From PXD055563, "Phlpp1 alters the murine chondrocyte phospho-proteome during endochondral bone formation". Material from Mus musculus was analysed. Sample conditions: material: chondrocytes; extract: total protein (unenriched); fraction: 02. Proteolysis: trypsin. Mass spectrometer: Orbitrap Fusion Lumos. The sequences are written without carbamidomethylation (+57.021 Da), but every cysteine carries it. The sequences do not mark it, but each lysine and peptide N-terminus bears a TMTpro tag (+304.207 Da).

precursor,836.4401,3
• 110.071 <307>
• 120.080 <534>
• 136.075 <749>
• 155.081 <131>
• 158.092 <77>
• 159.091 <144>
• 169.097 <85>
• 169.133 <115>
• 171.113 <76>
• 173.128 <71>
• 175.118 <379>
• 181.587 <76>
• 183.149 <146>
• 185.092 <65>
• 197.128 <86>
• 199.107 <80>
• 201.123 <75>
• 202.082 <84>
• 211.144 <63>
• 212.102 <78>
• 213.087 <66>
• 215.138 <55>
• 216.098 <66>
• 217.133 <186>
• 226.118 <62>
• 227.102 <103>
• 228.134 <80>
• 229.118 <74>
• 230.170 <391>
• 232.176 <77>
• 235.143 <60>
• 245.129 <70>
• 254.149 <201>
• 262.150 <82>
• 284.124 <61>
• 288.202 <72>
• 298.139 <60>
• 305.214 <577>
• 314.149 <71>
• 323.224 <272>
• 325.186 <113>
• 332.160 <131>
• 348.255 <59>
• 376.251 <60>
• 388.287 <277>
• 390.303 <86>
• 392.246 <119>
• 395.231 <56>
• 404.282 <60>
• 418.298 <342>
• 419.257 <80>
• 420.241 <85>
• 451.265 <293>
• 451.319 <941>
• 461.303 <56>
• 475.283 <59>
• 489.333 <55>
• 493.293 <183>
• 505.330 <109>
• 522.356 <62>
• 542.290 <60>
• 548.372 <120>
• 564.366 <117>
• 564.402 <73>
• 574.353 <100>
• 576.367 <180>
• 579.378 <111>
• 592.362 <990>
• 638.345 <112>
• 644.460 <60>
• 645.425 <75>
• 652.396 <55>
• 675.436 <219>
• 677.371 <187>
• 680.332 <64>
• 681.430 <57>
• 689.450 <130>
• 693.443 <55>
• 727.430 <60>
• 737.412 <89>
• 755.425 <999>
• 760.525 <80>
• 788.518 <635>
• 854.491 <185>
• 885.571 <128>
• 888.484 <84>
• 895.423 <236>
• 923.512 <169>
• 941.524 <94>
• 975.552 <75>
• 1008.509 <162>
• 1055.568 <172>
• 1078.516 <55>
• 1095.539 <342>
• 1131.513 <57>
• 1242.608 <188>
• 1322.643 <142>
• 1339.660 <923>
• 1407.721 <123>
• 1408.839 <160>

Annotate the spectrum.
120.08 [imm. F] | 136.08 [imm. Y] | 158.09 [y1-NH3] | 173.13 [internal TV-CO] | 175.12 [y1] | 183.15 [internal LP-CO] | 197.13 [internal LT-H2O] | 201.12 [internal TV] | 202.08 [internal SN] | 211.14 [internal LP] | 215.14 [internal LT] | 216.10 [internal TN] | 217.13 [internal PF-CO] | 228.13 [internal NL] | 229.12 [internal DL] | 245.13 [internal PF] | 305.21 [tag ion] | 325.19 [internal NLP] | 332.16 [y5-NH3++] | 392.25 [b1] | 451.27 [y3] | 475.28 [b2-H2O] | 493.29 [b2] | 564.37 [a3] | 574.35 [b3-H2O] | 592.36 [b3] | 680.33 [y5] | 727.43 [a4] | 737.41 [b4-H2O] | 755.43 [b4] | 854.49 [b5] | 895.42 [y7] | 923.51 [b6-H2O] | 941.52 [b6] | 1008.51 [y8] | 1055.57 [b7] | 1078.52 [y9-NH3] | 1095.54 [y9] | 1242.61 [y10] | 1322.64 [y11-NH3] | 1339.66 [y11]

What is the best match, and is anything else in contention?
STVYVSNLPFSLTNNDLYR (confident, 99%)

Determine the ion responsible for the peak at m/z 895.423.
Identity of m/z 895.423: y7 - the last 7 residues (TNNDLYR), charge 1+.

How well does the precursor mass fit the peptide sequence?
-1.7 ppm, based on a calculated m/z of 836.4416.